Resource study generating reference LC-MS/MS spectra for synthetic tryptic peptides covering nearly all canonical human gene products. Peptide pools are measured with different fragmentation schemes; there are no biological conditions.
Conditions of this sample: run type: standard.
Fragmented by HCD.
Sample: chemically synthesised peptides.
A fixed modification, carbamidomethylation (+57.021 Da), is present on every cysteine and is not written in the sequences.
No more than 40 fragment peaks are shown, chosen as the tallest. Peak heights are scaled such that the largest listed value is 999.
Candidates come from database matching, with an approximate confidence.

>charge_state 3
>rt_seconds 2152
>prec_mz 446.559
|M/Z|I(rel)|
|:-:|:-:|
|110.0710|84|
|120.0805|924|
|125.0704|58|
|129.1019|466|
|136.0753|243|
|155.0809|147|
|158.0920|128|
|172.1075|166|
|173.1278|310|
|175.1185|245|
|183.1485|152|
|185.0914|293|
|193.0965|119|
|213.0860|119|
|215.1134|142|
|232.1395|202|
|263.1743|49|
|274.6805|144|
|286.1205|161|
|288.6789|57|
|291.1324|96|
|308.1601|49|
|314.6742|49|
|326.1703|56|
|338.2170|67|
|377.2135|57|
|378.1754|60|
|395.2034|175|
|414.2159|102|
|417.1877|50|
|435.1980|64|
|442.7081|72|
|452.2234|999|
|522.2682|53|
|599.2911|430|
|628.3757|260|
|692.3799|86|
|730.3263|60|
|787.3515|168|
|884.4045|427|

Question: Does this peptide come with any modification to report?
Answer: The answer is no.

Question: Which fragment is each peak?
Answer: 120.0805 immonium F, 136.0753 immonium Y, 155.0809 int PG, 158.0920 y1-NH3+, 175.1185 y1+, 185.0914 a2+, 213.0860 b2+, 215.1134 y2-NH3+, 232.1395 y2+, 286.1205 int PGM, 308.1601 b3-H2O+, 326.1703 b3+, 378.1754 y3-NH3+, 395.2034 y3+, 414.2159 int KPGM, 435.1980 y4-NH3+, 442.7081 y8++, 452.2234 y4+, 599.2911 y5+, 730.3263 y6+, 787.3515 y7+, 884.4045 y8+

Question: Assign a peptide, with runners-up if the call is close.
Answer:
1. DPIKPGMFGYGR - 99%

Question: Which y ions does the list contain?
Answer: y1, y2, y3, y4, y5, y6, y7 and y8.